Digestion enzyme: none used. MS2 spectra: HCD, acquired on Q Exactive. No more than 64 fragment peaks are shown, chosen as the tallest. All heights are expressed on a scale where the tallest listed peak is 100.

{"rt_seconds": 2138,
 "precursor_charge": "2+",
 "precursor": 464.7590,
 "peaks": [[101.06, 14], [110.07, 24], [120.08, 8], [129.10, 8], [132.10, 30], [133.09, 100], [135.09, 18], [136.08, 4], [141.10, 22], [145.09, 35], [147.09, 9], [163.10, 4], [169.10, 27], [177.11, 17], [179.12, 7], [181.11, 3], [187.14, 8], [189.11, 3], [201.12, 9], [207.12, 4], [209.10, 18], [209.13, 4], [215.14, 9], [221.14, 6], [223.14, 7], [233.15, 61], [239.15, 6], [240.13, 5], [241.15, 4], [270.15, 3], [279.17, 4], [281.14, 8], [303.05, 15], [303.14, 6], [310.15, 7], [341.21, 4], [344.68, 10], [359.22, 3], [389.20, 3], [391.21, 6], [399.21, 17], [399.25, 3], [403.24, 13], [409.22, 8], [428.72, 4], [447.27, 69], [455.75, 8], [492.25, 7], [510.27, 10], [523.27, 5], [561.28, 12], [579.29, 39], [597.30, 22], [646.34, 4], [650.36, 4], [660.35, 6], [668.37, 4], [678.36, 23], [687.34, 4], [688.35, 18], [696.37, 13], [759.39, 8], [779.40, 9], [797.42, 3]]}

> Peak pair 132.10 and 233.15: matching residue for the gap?
A residue mass of 101.05, that of threonine (T), matches the observed gap of 101.05.

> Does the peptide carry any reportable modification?
No, there is none to report.

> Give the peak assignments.
233.15 -> y2 | 579.29 -> b6-H2O | 132.10 -> y1 | 110.07 -> Imm-H | 678.36 -> b7-H2O | 597.30 -> b6 | 209.10 -> b2 | 399.21 -> b8++ | 696.37 -> b7 | 510.27 -> b5 | 215.14 -> y2-H2O | 779.40 -> b8-H2O | 409.22 -> b4 | 455.75 -> parent-H2O++ | 492.25 -> b5-H2O | 310.15 -> b3 | 391.21 -> b4-H2O | 668.37 -> a7 | 181.11 -> a2 | 389.20 -> int(TVTS) | 797.42 -> b8

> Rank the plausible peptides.
HATVTSVTL, probability 0.99